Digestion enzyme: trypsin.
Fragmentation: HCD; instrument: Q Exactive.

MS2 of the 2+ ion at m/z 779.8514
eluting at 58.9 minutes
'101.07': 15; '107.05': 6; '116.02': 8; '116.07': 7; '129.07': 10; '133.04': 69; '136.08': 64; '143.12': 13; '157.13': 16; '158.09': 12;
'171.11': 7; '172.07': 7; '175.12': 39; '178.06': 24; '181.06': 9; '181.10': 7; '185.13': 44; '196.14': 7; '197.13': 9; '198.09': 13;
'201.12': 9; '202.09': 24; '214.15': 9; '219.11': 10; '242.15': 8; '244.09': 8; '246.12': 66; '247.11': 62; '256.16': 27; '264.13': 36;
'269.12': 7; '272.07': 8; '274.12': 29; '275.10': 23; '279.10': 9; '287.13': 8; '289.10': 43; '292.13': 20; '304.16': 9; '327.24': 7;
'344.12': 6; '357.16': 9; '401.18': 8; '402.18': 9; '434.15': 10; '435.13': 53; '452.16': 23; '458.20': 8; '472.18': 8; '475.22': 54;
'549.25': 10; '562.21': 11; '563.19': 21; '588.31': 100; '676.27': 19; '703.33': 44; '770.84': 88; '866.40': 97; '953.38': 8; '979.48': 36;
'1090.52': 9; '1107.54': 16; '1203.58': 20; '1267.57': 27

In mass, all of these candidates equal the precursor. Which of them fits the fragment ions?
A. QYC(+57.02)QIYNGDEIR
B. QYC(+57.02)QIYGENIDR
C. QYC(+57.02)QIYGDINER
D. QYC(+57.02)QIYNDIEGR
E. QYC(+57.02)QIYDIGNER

Candidate E. The counts of b and y ions that match are 8 for A, 8 for B, 9 for C, 8 for D and 11 for E.

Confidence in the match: 99%
Identified fragments: a1 (101.07), immonium C(cam) (133.04), immonium Y (136.08), internal-IG-CO (143.12), y1-NH3 (158.09), internal-IG (171.11), internal-GN (172.07), y1 (175.12), internal-QI-CO (214.15), internal-QI (242.15), internal-NE (244.09), a2 (264.13), b2-H2O (274.12), b2-NH3 (275.10), internal-YD (279.10), y2-NH3 (287.13), internal-C(+57.02)Q (289.10), b2 (292.13), y2 (304.16), y3-NH3 (401.18), internal-C(+57.02)QI (402.18), b3-H2O (434.15), b3-NH3 (435.13), b3 (452.16), y4-NH3 (458.20), y4 (475.22), b4-H2O (562.21), b4-NH3 (563.19), y5 (588.31), b5-NH3 (676.27), y6 (703.33), p-H2O^2 (770.84), y7 (866.40), b7-H2O (953.38), y8 (979.48), y9-NH3 (1090.52), y9 (1107.54), y10 (1267.57)